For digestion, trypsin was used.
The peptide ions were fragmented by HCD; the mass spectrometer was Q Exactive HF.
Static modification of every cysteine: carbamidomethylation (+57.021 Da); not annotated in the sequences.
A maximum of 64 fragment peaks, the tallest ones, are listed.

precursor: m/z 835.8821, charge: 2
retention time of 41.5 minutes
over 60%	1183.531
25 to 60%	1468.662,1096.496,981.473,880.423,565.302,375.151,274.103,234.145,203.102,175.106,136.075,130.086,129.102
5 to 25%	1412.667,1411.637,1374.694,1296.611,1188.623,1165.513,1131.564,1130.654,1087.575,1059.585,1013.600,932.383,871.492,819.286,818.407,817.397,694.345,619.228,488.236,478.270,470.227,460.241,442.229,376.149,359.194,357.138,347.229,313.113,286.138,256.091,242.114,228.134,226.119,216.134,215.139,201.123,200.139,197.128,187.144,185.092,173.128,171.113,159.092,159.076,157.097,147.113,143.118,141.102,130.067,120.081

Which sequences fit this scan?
{"TTGDISDTWESMISK": "secure"}

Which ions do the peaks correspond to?
1183.53 y10 | 375.15 b4 | 203.10 b2 | 175.11 a2 | 130.09 y1-NH3 | 1468.66 y13 | 234.15 y2 | 274.10 int. TGD | 565.30 y5 | 981.47 y8 | 1096.50 y9 | 129.10 y1-H2O | 880.42 y7 | 694.35 y6 | 1296.61 y11 | 159.09 immonium W | 147.11 y1 | 201.12 int. IS | 185.09 b2-H2O | 460.24 a5 | 347.23 y3 | 242.11 b3-H2O | 357.14 b4-H2O | 173.13 int. IS-CO | 478.27 y4 | 1165.51 y10-H2O | 159.08 int. TG | 1411.64 y12 | 470.23 b5-H2O | 488.24 b5 | 286.14 int. GDI | 216.13 y2-H2O | 256.09 int. TGD-H2O